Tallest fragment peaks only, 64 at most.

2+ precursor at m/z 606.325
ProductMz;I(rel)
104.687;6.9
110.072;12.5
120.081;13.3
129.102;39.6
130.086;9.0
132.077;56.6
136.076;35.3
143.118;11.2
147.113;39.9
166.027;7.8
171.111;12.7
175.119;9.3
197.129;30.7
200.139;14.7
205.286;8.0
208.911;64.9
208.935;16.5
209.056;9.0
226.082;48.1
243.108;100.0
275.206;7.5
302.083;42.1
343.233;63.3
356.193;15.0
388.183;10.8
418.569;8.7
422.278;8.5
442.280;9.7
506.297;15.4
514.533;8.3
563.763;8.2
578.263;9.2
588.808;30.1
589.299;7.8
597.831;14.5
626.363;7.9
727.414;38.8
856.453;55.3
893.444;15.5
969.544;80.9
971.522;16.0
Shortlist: {"NQLETGFFKK": 0.99}
Mods: none | Matched intensity: 45% | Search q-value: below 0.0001 | Protein's organism: Liquorilactobacillus hordei
Assigned peaks:
- b2, 243.108
- y8, 969.544
- y7, 856.453
- b2-17, 226.082
- y1, 147.113
- y1-18, 129.102
- y6, 727.414
- b3, 356.193
- imm(F), 120.081
- y1-17, 130.086
- y3, 422.278
- y5, 626.363
- y2, 275.206

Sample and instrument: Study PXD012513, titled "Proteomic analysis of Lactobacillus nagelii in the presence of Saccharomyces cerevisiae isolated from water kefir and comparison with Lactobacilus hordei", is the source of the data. Label-free proteomics of water kefir lactic acid bacteria (Lactobacillus nagelii and Lactobacillus hordei) grown alone or in co-culture with Saccharomyces cerevisiae, to predict metabolic exchange between bacteria and yeast. Cultures were grown in water kefir medium for 10 h in triplicate; this dataset holds a single-culture L. hordei run. Experimental condition: organism: Liquorilactobacillus hordei; strain: TMW 1.1822; material: whole culture cells; treatment: none (single culture); time: 10 hour; medium: water kefir medium. The proteins had been digested by trypsin. Instrument: Q Exactive HF, HCD.